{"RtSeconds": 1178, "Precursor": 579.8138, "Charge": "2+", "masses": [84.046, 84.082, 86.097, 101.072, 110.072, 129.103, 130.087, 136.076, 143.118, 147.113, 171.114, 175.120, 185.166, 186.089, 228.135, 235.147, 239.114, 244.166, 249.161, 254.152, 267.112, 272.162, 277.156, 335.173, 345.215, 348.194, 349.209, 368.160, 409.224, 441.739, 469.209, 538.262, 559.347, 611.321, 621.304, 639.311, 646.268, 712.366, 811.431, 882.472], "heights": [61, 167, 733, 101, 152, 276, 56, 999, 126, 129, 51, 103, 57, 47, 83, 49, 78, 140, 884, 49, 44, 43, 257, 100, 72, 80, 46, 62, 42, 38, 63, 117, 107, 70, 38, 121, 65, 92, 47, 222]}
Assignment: YIAVTHQ[Deamidated]TPK
Match probability: 98%
Chemical formula: C53H83N13O16; Calculated monoisotopic mass: 1157.6081 Da; Precursor error: +4.3 ppm; Intensity explained: 82%; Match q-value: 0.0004; Stretches of unproven order: Y1-I2, H6-Q7
Annotated peaks: 147.113 = y1; 244.166 = y2; 345.215 = y3; 611.321 = y5; 712.366 = y6; 811.431 = y7; 882.472 = y8; 441.739 = y8++; 277.156 = b2; 348.194 = b3; 129.103 = y1-H2O; 130.087 = y1-NH3; 249.161 = a2; 143.118 = internal AV-CO; 171.114 = internal AV; 239.114 = internal TH; 254.152 = internal AVT-H2O; 267.112 = internal HQ[Deamidated]; 272.162 = internal AVT; 368.160 = internal THQ[Deamidated]; 409.224 = internal AVTH; 469.209 = internal THQ[Deamidated]T; 84.082 = K-NH3 immonium; 86.097 = L/I immonium; 110.072 = H immonium; 136.076 = Y immonium

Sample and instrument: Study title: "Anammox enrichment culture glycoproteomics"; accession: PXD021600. Organisms in this study: Candidatus Kuenenia stuttgartensis and Candidatus Brocadia sapporoensis. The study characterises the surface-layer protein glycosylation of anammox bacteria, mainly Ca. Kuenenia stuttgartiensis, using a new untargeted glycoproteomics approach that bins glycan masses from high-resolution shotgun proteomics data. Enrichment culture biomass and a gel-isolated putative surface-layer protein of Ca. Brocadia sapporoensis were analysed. The proteins underwent trypsin digestion. Setup: Q Exactive, HCD.